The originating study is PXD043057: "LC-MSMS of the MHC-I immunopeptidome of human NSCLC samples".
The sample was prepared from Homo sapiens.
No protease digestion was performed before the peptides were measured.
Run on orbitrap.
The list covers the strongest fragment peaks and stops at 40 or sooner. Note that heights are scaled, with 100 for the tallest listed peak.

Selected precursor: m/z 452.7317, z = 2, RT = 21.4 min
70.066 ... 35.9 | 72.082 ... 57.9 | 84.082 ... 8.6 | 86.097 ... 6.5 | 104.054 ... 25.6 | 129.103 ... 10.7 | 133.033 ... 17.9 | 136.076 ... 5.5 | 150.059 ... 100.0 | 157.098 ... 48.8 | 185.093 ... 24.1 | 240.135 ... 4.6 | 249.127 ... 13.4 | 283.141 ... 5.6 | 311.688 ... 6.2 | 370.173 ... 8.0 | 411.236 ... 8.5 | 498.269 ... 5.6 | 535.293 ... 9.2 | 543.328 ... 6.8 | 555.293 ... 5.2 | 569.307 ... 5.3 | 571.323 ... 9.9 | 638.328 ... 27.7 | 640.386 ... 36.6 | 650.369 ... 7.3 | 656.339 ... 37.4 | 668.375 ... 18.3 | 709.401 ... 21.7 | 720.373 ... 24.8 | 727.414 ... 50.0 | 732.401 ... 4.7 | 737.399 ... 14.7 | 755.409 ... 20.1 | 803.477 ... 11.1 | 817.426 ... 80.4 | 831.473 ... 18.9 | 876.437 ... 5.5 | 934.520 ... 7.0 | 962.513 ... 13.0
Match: SPGQKGTVM
Posterior probability: 0.99
Molecular formula: C37H65N11O13S; Precursor mass error: +0.5 ppm; Cleavages seen: 7 of 8; From protein: Major facilitator superfamily domain-containing protein 10 (MFSD10, Q14728); Residues: 389-397; Species: Homo sapiens; Observed mass: 903.449 Da; Residues the ladder does not order: G3-Q4
Fragment annotation: 150.06 (y1 +M) | 249.13 (y2 +V) | 535.29 (y5 +KGT) | 720.37 (y7 +GQ) | 817.43 (y8 +P) | 185.09 (b2 +SP) | 370.17 (b4 +GQ) | 498.27 (b5 +K) | 555.29 (b6 +G) | 656.34 (b7 +T) | 755.41 (b8 +V) | 638.33 (b7-18) | 737.40 (b8-18) | 157.10 (a2) | 727.41 (a8) | 283.14 (PGQ internal) | 411.24 (PGQK internal) | 569.31 (PGQKGT internal) | 70.07 (P immonium) | 72.08 (V immonium) | 84.08 (K-17 immonium) | 104.05 (M immonium)